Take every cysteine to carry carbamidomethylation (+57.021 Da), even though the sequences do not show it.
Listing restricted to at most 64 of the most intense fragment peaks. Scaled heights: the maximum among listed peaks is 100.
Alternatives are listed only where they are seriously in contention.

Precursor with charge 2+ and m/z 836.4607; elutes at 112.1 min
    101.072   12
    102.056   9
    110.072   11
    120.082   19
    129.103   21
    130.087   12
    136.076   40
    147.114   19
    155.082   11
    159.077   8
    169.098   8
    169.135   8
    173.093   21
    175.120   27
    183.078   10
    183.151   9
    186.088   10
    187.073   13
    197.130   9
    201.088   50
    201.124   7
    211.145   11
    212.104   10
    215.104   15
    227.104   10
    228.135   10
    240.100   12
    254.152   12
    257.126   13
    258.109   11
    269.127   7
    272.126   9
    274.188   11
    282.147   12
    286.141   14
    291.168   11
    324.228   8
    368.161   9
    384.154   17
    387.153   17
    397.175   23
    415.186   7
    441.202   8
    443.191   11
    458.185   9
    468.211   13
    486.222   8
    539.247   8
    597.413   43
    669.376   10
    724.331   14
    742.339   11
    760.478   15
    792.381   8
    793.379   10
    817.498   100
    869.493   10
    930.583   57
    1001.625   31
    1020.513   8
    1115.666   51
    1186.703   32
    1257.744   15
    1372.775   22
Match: EAVDAANAIGYPLIVR
Probability: 99%
Runners-up: none
Modifications: none
Molecular formula: C75H122N20O23
Precursor error: +4.6 ppm
Explained intensity: 69%
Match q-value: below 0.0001
Protein match: Pyrimidine-specific carbamoyl phosphate synthase-aspartate carbamoyl transferase (URA2, A0A1D8PTD1)
Taxon: Candida albicans
Precursor neutral mass: 1670.907 Da
Peak assignments:
    101.072   12 [none]
    102.056   9 [a1]
    110.072   11 [none]
    120.082   19 [none]
    129.103   21 [none]
    130.087   12 [none]
    136.076   40 [imm. Y]
    147.114   19 [none]
    155.082   11 [none]
    159.077   8 [int. DA-CO]
    169.098   8 [none]
    169.135   8 [none]
    173.093   21 [a2]
    175.120   27 [y1]
    183.078   10 [b2-H2O]
    183.151   9 [int. PL-CO]
    186.088   10 [int. AN]
    187.073   13 [int. DA]
    197.130   9 [none]
    201.088   50 [b2]
    201.124   7 [none]
    211.145   11 [int. PL]
    212.104   10 [none]
    215.104   15 [int. VD]
    227.104   10 [none]
    228.135   10 [none]
    240.100   12 [none]
    254.152   12 [none]
    257.126   13 [int. AAN]
    258.109   11 [int. DAA]
    269.127   7 [none]
    272.126   9 [none]
    274.188   11 [y2]
    282.147   12 [b3-H2O]
    286.141   14 [int. AVD]
    291.168   11 [none]
    324.228   8 [int. PLI]
    368.161   9 [none]
    384.154   17 [none]
    387.153   17 [none]
    397.175   23 [b4-H2O]
    415.186   7 [b4]
    441.202   8 [none]
    443.191   11 [none]
    458.185   9 [none]
    468.211   13 [b5-H2O]
    486.222   8 [b5]
    539.247   8 [b6-H2O]
    597.413   43 [y5]
    669.376   10 [none]
    724.331   14 [b8-H2O]
    742.339   11 [b8]
    760.478   15 [y6]
    792.381   8 [none]
    793.379   10 [none]
    817.498   100 [y7]
    869.493   10 [none]
    930.583   57 [y8]
    1001.625   31 [y9]
    1020.513   8 [none]
    1115.666   51 [y10]
    1186.703   32 [y11]
    1257.744   15 [y12]
    1372.775   22 [y13]

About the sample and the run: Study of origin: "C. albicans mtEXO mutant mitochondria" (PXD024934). The sample material stems from Candida albicans. Sample details: material: isolated mitochondria; extract: FASP trypsin digest. Proteolytic enzyme: trypsin. Instrument: LTQ Orbitrap Elite, HCD.